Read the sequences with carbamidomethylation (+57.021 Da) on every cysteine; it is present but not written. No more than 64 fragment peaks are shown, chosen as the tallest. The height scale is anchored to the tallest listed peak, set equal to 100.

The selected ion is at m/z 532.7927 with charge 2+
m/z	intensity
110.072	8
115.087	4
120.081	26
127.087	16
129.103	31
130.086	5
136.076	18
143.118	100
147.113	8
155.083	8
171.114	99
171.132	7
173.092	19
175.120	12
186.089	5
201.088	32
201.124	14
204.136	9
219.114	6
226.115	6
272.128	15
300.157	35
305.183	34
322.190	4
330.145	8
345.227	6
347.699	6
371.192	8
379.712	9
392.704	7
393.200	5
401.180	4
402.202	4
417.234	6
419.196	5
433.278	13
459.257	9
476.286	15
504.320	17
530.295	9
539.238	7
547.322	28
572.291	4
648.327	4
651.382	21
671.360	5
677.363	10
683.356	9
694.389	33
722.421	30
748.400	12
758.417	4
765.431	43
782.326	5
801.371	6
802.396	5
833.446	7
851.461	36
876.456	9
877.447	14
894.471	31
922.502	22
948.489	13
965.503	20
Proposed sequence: VAEAFAK(+43.01)TGK
Posterior probability: 90%
Runners-up: none
PTMs: carbamylation on K7
Formula: C47H77N13O15
Error: +4.4 ppm
Intensity explained: 66%
Backbone bonds with an ion: 9 of 9
Annotation:
mz,ion
143.118,a2
171.114,b2
765.431,y7
300.157,b3
305.183,y3
694.389,y6
201.088,int(AE)
894.471,y8
129.103,y1-H2O
547.322,y5
120.081,F immonium
965.503,y9
173.092,int(AE-CO)
476.286,y4
272.128,int(AEA)
877.447,y8-NH3
948.489,y9-NH3
748.400,y7-NH3
677.363,y6-NH3
530.295,y5-NH3
459.257,y4-NH3
204.136,y2
876.456,y8-H2O
371.192,b4
147.113,y1
219.114,int(AF)
347.699,y6++
130.086,y1-NH3
419.196,int(AEAF)

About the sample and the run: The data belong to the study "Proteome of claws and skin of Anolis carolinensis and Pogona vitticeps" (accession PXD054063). The study's record names Anolis carolinensis and Pogona vitticeps. Digestion protease: trypsin. Precursors were fragmented using HCD; instrument: Orbitrap Exploris 480.